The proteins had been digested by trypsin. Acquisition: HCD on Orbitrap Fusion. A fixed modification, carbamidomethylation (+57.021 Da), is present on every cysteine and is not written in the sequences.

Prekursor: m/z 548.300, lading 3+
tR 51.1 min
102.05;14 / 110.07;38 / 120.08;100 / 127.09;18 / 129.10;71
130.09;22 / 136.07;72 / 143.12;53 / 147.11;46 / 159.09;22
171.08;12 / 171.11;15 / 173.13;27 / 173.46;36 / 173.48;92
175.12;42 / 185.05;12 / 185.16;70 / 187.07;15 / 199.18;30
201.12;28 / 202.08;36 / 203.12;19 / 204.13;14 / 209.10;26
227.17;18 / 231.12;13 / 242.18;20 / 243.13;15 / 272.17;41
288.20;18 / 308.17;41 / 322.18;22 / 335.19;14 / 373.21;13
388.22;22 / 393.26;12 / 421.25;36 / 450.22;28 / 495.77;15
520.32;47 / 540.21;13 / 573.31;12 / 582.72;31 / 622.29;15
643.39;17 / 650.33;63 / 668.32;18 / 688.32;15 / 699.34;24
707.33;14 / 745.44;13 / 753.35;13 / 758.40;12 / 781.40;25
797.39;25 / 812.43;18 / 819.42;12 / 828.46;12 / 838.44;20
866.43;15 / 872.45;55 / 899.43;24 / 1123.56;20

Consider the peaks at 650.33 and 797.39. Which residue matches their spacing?
Delta = 147.06; match: phenylalanine (F) (residue mass 147.07).

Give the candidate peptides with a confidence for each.
1. VIAHVPQTFTVDTSK | 0.99

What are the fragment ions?
110.07 immonium H; 120.08 immonium F; 129.10 y1-H2O; 130.09 y1-NH3; 147.11 y1; 159.09 y3-H2O++; 185.16 a2; 308.17 int. AHV; 322.18 int. IAH; 335.19 y3; 373.21 b7++; 393.26 a4; 421.25 b4; 450.22 y4; 520.32 b5; 650.33 y6; 745.44 b7; 797.39 y7; 828.46 b8-H2O; 1123.56 y10

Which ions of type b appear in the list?
b4, b5 and b7.

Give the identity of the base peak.
The signal at m/z 120.08 corresponds to immonium F, namely the immonium ion of phenylalanine.

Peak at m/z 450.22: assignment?
m/z 450.22 is labelled y4, which refers to the last 4 residues (DTSK), charge 1+.

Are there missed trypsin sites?
Missed sites: 0.